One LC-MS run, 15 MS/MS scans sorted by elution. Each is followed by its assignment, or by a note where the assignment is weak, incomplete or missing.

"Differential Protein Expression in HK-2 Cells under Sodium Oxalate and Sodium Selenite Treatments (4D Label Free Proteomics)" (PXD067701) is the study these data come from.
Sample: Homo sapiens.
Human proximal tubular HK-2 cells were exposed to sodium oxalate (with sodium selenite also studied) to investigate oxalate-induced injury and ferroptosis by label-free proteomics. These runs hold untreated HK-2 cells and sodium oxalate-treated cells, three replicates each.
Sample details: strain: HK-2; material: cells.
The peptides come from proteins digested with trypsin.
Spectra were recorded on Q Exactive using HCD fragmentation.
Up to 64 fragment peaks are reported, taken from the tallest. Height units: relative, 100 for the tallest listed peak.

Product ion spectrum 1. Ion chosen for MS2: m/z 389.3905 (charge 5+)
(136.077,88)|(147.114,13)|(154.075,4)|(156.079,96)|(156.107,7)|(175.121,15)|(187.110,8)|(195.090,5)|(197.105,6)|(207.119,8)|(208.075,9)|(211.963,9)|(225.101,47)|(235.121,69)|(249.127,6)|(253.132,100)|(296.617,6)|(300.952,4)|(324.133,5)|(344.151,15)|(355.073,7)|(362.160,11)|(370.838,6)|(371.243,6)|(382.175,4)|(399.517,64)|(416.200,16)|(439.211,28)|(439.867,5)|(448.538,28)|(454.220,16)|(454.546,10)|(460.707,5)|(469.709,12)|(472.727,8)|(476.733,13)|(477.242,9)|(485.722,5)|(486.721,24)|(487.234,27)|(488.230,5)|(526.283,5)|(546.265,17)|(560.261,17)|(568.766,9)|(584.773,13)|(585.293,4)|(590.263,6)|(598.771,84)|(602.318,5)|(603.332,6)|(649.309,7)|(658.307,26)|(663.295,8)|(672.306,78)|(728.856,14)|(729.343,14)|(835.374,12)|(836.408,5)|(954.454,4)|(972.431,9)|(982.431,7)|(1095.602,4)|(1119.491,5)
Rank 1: SHHGEHERPEFIAYPH [almost certain]
Fragment matches:
m/z 253.132: y2
m/z 156.079: y1
m/z 136.077: imm(Y)
m/z 598.771: b10++
m/z 672.306: b11++
m/z 235.121: y2-H2O
m/z 399.517: b10+++
m/z 225.101: b2
m/z 448.538: b11+++
m/z 487.234: y4
m/z 416.200: y3
m/z 344.151: b3-H2O
m/z 728.856: b12++
m/z 362.160: b3
m/z 663.295: b11-H2O++
m/z 590.263: b10-NH3++
m/z 197.105: a2
m/z 195.090: int. HG
m/z 324.133: int. HGE
m/z 485.722: b8++

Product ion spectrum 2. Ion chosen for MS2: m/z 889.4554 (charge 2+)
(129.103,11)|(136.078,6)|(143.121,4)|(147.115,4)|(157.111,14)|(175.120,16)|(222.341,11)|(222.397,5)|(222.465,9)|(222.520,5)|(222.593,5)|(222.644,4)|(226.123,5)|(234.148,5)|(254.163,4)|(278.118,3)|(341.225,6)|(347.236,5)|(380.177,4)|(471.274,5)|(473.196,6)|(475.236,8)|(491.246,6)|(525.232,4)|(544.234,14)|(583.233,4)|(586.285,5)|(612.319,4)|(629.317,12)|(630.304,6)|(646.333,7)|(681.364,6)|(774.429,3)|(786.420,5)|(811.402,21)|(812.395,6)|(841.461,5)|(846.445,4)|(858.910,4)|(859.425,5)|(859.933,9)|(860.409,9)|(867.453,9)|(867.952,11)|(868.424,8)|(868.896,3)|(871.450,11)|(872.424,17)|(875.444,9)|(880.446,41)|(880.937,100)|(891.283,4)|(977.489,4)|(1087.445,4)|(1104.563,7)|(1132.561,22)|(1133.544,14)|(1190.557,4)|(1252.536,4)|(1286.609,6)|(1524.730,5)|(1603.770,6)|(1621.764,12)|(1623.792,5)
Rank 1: RPPFGQGYTQPGPGYR [highly likely]
Fragment matches:
m/z 880.937: precursor-NH3++
m/z 880.446: precursor-H2O++
m/z 1132.561: b10
m/z 811.402: y15++
m/z 175.120: y1
m/z 157.111: y1-H2O
m/z 1621.764: y15
m/z 629.317: y6-NH3
m/z 875.444: y8
m/z 475.236: y4-NH3
m/z 646.333: y6
m/z 1104.563: a10
m/z 1603.770: b15
m/z 136.078: imm(Y)
m/z 1524.730: y14
m/z 254.163: b2

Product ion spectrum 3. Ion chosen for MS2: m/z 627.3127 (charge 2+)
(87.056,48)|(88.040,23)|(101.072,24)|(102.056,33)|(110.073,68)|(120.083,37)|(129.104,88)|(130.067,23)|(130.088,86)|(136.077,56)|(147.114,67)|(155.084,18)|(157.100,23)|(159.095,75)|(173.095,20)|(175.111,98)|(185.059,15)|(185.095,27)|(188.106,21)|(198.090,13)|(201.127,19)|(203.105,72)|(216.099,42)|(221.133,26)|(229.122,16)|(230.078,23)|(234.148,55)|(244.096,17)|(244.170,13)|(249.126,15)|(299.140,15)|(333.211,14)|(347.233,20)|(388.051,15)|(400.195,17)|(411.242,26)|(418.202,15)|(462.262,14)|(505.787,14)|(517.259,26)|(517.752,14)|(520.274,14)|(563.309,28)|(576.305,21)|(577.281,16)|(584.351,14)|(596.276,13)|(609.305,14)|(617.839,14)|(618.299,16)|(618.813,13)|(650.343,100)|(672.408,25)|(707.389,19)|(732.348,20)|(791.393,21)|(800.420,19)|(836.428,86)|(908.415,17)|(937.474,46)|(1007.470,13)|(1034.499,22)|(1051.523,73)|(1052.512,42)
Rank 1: TTNTWSSELSK [almost certain]
Fragment matches:
m/z 650.343: y6
m/z 175.111: a2
m/z 129.104: y1-H2O
m/z 130.088: y1-NH3
m/z 836.428: y7
m/z 159.095: imm(W)
m/z 1051.523: y9
m/z 203.105: b2
m/z 147.114: y1
m/z 234.148: y2
m/z 87.056: imm(N)
m/z 937.474: y8
m/z 216.099: int. TN
m/z 102.056: imm(E)
m/z 563.309: y5
m/z 185.095: b2-H2O
m/z 517.259: y9-H2O++
m/z 1034.499: y9-NH3
m/z 188.106: int. TN-CO
m/z 347.233: y3
m/z 201.127: int. LS
m/z 299.140: b3-H2O
m/z 418.202: b4
m/z 517.752: y9-NH3++
m/z 198.090: int. TN-H2O

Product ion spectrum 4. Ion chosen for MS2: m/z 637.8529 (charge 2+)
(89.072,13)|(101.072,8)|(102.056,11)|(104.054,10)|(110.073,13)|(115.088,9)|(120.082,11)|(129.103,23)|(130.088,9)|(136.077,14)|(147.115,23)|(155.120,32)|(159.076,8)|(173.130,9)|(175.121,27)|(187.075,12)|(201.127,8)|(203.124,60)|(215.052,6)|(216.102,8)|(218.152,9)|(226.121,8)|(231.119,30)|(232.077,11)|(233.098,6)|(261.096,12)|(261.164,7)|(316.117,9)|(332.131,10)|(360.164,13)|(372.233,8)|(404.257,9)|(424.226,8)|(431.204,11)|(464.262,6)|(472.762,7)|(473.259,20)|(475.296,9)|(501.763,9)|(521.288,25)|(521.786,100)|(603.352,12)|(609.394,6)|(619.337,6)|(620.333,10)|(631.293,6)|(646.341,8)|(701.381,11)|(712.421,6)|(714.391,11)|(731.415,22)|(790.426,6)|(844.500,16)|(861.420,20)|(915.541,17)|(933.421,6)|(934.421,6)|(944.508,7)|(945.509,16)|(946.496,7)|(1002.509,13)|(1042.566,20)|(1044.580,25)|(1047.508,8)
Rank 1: VMEAIQQASVAK [almost certain]
Fragment matches:
m/z 203.124: a2
m/z 231.119: b2
m/z 1044.580: y10
m/z 129.103: y1-H2O
m/z 147.115: y1
m/z 731.415: y7
m/z 915.541: y9
m/z 844.500: y8
m/z 360.164: b3
m/z 603.352: y6
m/z 714.391: y7-NH3
m/z 431.204: b4
m/z 102.056: imm(E)
m/z 104.054: imm(M)
m/z 332.131: int. MEA
m/z 404.257: y4
m/z 475.296: y5
m/z 218.152: y2
m/z 130.088: y1-NH3
m/z 101.072: imm(Q)
m/z 201.127: y2-NH3

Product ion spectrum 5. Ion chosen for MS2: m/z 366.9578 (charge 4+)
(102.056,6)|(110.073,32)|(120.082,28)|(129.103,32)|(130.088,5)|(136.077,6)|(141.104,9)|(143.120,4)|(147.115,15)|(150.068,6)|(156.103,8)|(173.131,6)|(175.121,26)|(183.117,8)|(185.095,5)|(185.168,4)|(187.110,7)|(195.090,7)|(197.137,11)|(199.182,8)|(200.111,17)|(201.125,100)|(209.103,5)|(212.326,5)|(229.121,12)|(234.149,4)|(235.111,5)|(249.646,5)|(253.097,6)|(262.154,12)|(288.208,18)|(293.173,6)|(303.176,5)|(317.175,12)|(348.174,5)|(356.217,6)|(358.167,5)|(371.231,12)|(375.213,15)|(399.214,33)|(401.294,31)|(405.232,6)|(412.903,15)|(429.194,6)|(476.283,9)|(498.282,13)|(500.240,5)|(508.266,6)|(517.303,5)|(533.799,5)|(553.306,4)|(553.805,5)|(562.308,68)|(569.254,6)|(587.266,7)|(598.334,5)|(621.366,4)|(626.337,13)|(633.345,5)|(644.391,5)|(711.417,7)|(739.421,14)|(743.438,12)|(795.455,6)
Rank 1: DILGDRPSLVHSR [almost certain]
Fragment matches:
m/z 201.125: a2
m/z 562.308: y10++
m/z 399.214: y3
m/z 110.073: imm(H)
m/z 175.121: y1
m/z 200.111: y3++
m/z 412.903: y11+++
m/z 498.282: y4
m/z 229.121: b2
m/z 262.154: y2
m/z 476.283: y8++
m/z 795.455: y7
m/z 553.805: y10-H2O++ isotope
m/z 185.095: int. PS
m/z 533.799: b10++
m/z 249.646: y4++
m/z 553.306: y10-H2O++

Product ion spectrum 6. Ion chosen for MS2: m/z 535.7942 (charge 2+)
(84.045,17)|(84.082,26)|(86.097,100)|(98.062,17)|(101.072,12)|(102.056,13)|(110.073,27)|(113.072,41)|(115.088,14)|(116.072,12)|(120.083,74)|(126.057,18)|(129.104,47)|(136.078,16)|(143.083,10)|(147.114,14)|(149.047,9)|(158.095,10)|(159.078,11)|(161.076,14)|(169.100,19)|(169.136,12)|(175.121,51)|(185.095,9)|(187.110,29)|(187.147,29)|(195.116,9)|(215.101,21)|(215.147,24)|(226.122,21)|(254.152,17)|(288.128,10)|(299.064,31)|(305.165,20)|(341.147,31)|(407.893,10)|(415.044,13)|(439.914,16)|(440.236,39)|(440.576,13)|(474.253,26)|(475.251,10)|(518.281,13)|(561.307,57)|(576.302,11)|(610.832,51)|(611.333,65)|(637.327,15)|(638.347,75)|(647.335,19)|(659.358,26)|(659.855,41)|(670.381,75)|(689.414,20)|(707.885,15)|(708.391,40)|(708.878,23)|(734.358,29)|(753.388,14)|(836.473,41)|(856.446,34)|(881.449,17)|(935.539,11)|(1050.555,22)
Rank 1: LTGEPVPMAR [about even]
Fragment matches:
m/z 86.097: imm(L/I)
m/z 670.381: y6
m/z 175.121: y1
m/z 856.446: y8
m/z 187.147: a2
m/z 474.253: y4
m/z 84.045: imm(E-H2O)
m/z 254.152: b3-H2O
m/z 102.056: imm(E)
m/z 158.095: y1-NH3

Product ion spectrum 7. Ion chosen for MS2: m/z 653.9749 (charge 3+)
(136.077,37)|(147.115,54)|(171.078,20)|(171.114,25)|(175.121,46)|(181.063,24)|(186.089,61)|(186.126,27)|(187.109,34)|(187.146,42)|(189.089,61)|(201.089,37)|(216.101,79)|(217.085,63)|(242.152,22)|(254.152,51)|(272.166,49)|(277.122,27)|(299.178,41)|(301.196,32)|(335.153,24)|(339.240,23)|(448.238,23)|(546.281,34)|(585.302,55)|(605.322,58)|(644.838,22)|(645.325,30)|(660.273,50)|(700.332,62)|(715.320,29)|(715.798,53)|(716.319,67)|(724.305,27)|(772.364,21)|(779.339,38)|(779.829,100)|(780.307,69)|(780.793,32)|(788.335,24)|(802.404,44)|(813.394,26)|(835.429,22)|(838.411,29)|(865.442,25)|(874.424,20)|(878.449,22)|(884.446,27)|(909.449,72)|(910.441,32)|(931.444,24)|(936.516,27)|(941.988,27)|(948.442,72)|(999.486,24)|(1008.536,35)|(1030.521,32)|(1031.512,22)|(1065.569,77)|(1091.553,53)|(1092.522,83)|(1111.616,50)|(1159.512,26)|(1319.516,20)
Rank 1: LGTIQQC(+57.02)C(+57.02)DAIDHLC(+57.02)R [almost certain]
Fragment matches:
m/z 779.829: y12-NH3++
m/z 700.332: y5
m/z 585.302: y4
m/z 715.798: y11-NH3++
m/z 254.152: b3-H2O
m/z 660.273: y10++
m/z 272.166: b3
m/z 175.121: y1
m/z 779.339: y12-H2O++
m/z 884.446: y7
m/z 724.305: y11++
m/z 1159.512: y9
m/z 813.394: y6
m/z 171.114: b2
m/z 788.335: y12++
m/z 335.153: y2
m/z 999.486: y8
m/z 448.238: y3
m/z 1319.516: y10

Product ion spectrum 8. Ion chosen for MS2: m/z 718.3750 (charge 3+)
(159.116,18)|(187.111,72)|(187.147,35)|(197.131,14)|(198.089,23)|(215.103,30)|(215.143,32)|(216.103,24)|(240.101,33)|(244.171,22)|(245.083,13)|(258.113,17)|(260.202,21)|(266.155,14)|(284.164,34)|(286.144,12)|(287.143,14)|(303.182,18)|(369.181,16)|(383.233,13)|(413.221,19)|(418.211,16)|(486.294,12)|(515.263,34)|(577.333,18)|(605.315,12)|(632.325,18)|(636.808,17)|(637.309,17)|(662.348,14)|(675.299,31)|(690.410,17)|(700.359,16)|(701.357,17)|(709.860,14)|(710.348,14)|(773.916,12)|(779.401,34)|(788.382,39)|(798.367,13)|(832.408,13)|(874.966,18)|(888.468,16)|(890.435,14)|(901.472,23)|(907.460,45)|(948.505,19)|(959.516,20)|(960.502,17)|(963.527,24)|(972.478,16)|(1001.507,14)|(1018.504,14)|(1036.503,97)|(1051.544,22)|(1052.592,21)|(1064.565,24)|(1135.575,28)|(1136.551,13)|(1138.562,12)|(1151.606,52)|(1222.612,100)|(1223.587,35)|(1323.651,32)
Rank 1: EQFGQQLLAHGHYASPEIK [about even]
Fragment matches:
m/z 240.101: b2-H2O
m/z 1135.575: b10-NH3
m/z 260.202: y2
m/z 948.505: y17++
m/z 874.966: y16++
m/z 258.113: b2
m/z 1001.507: y9
m/z 773.916: y14-NH3++
m/z 1138.562: y10
m/z 486.294: y4
m/z 605.315: b11++

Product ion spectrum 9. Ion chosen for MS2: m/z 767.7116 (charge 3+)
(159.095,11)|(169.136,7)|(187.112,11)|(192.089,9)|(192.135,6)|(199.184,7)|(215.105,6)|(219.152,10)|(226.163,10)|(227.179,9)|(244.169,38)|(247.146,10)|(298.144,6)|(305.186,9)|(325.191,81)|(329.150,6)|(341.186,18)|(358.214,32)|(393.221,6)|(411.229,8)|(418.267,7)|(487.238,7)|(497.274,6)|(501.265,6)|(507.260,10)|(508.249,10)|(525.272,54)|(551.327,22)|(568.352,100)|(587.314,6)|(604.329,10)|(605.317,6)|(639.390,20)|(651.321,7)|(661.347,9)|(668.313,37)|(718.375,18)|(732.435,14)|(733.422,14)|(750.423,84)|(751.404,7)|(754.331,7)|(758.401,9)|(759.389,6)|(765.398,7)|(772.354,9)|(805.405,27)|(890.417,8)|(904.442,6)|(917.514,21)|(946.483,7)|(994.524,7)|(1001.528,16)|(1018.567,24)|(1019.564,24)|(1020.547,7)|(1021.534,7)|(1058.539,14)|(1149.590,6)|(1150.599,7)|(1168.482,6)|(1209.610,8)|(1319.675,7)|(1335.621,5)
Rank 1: TGSETPQAPMSGVGPVSGGPGGFGR(+14.02) [less likely]
Fragment matches:
m/z 805.405: y9
m/z 718.375: y8
m/z 1001.528: y11
m/z 1058.539: y12
m/z 604.329: y6
m/z 507.260: y5
m/z 661.347: y7
m/z 772.354: b8
m/z 765.398: y17++
m/z 754.331: b8-H2O
m/z 651.321: y15++
m/z 501.265: y11++
m/z 393.221: y3
m/z 904.442: y20-H2O++

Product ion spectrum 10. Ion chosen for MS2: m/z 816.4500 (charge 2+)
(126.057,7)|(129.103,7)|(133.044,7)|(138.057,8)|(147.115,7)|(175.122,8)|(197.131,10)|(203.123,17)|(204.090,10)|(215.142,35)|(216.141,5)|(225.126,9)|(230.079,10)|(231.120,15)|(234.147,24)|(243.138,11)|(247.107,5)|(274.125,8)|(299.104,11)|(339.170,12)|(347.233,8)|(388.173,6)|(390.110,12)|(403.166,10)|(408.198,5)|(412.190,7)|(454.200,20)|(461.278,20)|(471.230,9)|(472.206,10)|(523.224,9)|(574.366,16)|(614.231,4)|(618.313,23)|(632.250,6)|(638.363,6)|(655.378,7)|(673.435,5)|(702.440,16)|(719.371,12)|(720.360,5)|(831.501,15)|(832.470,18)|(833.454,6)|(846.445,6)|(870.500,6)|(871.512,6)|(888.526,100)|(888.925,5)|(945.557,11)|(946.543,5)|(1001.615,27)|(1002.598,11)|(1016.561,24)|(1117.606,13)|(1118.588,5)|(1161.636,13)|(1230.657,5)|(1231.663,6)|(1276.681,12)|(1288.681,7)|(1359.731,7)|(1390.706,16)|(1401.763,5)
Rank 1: MVLGSQALLTPTSADK [highly likely]
Fragment matches:
m/z 1016.561: y10
m/z 618.313: y6
m/z 203.123: a2
m/z 231.120: b2
m/z 719.371: y7
m/z 1288.681: y13
m/z 147.115: y1
m/z 129.103: y1-H2O
m/z 1231.663: y12
m/z 1401.763: y14

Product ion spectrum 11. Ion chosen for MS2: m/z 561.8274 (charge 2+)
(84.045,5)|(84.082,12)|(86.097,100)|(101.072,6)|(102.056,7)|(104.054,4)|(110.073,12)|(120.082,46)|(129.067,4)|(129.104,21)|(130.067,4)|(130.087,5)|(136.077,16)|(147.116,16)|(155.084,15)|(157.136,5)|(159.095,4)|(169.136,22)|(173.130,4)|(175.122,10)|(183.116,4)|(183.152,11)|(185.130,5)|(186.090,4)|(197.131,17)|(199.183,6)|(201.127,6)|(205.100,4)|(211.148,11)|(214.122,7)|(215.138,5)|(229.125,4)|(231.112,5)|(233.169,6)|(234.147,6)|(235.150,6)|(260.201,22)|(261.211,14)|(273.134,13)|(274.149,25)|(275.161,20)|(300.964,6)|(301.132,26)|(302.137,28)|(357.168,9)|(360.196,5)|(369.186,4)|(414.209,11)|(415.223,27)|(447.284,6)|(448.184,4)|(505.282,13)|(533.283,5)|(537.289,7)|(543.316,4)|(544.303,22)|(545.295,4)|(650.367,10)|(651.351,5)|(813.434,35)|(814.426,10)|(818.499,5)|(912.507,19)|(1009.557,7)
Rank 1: LPVYLNFTR [almost certain]
Fragment matches:
m/z 86.097: imm(L/I)
m/z 120.082: imm(F)
m/z 813.434: y6
m/z 912.507: y7
m/z 136.077: imm(Y)
m/z 505.282: y8++
m/z 183.152: a2
m/z 211.148: b2
m/z 175.122: y1
m/z 650.367: y5
m/z 537.289: y4
m/z 1009.557: y8
m/z 360.196: int. PVY

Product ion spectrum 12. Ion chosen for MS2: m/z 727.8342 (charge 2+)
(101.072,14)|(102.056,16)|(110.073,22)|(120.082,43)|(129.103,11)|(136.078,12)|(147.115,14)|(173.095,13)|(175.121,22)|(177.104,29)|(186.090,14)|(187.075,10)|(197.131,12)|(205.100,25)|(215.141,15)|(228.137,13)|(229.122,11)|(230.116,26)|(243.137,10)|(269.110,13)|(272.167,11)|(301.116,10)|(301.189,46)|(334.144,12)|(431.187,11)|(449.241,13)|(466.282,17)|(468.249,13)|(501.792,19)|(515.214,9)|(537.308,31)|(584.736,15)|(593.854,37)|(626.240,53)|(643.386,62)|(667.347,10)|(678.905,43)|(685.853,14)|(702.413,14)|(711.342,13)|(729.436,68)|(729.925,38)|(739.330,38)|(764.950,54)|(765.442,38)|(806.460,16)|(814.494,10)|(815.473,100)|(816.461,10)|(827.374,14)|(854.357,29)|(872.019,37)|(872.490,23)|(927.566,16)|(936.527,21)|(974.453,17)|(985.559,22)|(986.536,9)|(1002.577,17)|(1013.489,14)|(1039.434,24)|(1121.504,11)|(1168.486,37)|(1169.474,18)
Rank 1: GFEFFC(+57.02)AQSFSK [highly likely]
Fragment matches:
m/z 120.082: imm(F)
m/z 177.104: a2
m/z 205.100: b2
m/z 974.453: y8
m/z 102.056: imm(E)
m/z 101.072: imm(Q)
m/z 827.374: y7
m/z 147.115: y1
m/z 468.249: y4
m/z 334.144: b3
m/z 1121.504: y9
m/z 129.103: y1-H2O
m/z 667.347: y6

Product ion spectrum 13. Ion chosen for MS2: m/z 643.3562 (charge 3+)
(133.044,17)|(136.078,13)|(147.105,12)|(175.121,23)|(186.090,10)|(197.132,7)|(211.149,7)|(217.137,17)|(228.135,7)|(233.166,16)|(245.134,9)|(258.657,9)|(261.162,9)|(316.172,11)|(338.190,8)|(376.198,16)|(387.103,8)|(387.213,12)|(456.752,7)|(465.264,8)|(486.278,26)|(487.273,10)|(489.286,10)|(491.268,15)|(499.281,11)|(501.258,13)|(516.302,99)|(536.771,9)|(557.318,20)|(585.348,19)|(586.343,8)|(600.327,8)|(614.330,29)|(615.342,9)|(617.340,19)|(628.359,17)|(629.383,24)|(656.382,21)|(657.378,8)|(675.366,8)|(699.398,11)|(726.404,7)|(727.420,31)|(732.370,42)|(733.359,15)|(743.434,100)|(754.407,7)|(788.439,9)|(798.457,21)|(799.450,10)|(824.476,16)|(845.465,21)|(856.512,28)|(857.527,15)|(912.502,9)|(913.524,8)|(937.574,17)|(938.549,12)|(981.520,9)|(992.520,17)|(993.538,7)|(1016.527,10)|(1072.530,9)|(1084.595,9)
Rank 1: VPFAAVAAANC(+57.02)INIPLMR [almost certain]
Fragment matches:
m/z 743.434: y6
m/z 516.302: y4
m/z 727.420: b8
m/z 856.512: y7
m/z 486.278: b5
m/z 629.383: y5
m/z 175.121: y1
m/z 798.457: b9
m/z 656.382: b7
m/z 585.348: b6
m/z 217.137: int. LM-CO
m/z 133.044: imm(C(cam))
m/z 499.281: y4-NH3
m/z 186.090: int. AN
m/z 1016.527: y8
m/z 258.657: y4++
m/z 1072.530: b11
m/z 245.134: int. LM
m/z 912.502: b10
m/z 726.404: y6-NH3
m/z 228.135: int. IN
m/z 197.132: b2

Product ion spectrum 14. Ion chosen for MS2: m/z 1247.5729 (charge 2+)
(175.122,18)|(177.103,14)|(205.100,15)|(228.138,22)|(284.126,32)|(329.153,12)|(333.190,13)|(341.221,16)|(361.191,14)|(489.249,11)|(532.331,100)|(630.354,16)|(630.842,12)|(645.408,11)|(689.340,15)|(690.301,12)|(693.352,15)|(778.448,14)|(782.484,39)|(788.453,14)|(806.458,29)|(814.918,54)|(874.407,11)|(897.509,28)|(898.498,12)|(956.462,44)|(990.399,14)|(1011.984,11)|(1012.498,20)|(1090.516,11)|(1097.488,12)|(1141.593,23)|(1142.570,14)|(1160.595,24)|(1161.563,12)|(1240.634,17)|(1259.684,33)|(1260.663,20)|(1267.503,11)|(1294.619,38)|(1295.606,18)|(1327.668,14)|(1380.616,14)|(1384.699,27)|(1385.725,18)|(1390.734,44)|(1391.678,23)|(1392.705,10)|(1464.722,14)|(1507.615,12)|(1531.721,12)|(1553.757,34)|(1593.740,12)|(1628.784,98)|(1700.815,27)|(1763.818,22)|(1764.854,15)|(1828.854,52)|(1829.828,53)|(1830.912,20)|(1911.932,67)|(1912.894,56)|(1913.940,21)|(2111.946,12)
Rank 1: MTEAQEDGQSTSELIGQFGVGFY [about even]
Fragment matches:
m/z 689.340: y6
m/z 205.100: a2
m/z 990.399: b9
m/z 1507.615: b14
m/z 329.153: y2
m/z 874.407: y8

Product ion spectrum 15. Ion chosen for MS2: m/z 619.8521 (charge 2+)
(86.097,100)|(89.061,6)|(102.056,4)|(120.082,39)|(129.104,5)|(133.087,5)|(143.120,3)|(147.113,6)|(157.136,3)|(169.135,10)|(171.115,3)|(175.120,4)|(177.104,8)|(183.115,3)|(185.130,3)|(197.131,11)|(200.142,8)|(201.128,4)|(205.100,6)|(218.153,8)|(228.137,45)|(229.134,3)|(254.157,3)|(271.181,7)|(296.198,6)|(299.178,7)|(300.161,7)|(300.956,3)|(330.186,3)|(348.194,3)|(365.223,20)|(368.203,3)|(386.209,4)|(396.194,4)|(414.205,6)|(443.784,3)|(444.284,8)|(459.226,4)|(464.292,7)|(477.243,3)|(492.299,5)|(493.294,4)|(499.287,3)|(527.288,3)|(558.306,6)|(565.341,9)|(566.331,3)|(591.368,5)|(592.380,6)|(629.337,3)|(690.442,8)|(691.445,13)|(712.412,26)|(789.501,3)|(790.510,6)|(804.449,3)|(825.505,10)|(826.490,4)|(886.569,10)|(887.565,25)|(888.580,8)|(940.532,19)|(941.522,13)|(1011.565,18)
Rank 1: GGLADIFTVFAK [almost certain]
Fragment matches:
m/z 86.097: imm(L/I)
m/z 228.137: b3
m/z 120.082: imm(F)
m/z 712.412: y6
m/z 365.223: y3
m/z 940.532: y8
m/z 1011.565: y9
m/z 825.505: y7
m/z 565.341: y5
m/z 200.142: a3
m/z 218.153: y2
m/z 464.292: y4
m/z 299.178: b4
m/z 300.161: int. LAD
m/z 271.181: a4
m/z 414.205: b5
m/z 147.113: y1
m/z 129.104: y1-H2O
m/z 396.194: b5-H2O
m/z 201.128: y2-NH3
m/z 386.209: a5
m/z 157.136: int. LA-CO
m/z 185.130: int. LA
m/z 143.120: int. GL-CO
m/z 477.243: int. DIFT
m/z 171.115: int. GL
m/z 527.288: b6
m/z 348.194: y3-NH3